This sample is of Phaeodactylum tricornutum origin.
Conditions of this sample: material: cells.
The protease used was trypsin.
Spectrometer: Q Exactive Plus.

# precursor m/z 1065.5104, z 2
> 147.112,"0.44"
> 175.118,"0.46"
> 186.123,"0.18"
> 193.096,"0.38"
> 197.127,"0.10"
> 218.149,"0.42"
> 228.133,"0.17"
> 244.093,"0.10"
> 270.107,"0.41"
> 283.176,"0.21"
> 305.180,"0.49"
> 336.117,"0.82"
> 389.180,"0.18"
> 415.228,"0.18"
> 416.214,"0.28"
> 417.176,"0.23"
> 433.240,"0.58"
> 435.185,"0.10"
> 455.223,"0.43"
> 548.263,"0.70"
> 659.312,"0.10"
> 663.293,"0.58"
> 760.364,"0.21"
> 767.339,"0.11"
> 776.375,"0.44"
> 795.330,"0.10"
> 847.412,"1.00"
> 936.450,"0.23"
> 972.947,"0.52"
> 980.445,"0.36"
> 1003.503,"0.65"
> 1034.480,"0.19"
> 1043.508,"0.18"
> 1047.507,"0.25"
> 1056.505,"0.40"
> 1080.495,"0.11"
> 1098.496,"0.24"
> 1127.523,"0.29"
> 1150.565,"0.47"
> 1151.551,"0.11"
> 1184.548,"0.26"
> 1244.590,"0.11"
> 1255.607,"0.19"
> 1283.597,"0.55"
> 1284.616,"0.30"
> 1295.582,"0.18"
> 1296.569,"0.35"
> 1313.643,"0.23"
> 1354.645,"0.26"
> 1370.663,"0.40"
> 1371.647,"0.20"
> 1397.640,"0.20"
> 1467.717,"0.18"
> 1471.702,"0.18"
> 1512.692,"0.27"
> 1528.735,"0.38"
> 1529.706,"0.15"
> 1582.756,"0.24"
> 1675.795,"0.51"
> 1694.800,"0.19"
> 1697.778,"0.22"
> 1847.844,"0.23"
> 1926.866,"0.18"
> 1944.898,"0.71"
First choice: [Carbamidomethyl]-KPGDFGTGYFGVALDDQSAK
ID confidence: 0.60
Also possible: K[Carbamidomethyl]PGDFGTGYFGVALDDQSAK (0.30)
Organism: Phaeodactylum tricornutum
Measured neutral mass: 2129.006 Da
Fragment annotation (best match):
mz,ion
147.11,y1
186.12,b1
218.15,y2
228.13,GVA internal
244.09,DQ internal
270.11,PGD internal
283.18,b2
305.18,y3
415.23,y4-H2O
416.21,y4-NH3
417.18,PGDF internal
433.24,y4
455.22,b4
548.26,y5
659.31,b6
663.29,y6
760.36,b7
776.38,y7
847.41,y8
972.95,y19++
980.45,b9
1003.50,y10
1056.51,prec-H2O++
1127.52,b10
1150.57,y11
1184.55,b11
1255.61,a12
1283.60,b12
1313.64,y12
1354.65,b13
1370.66,y13
1467.72,b14
1471.70,y14
1528.74,y15
1582.76,b15
1675.80,y16
1697.78,b16
1847.84,y18
1926.87,y19-H2O
1944.90,y19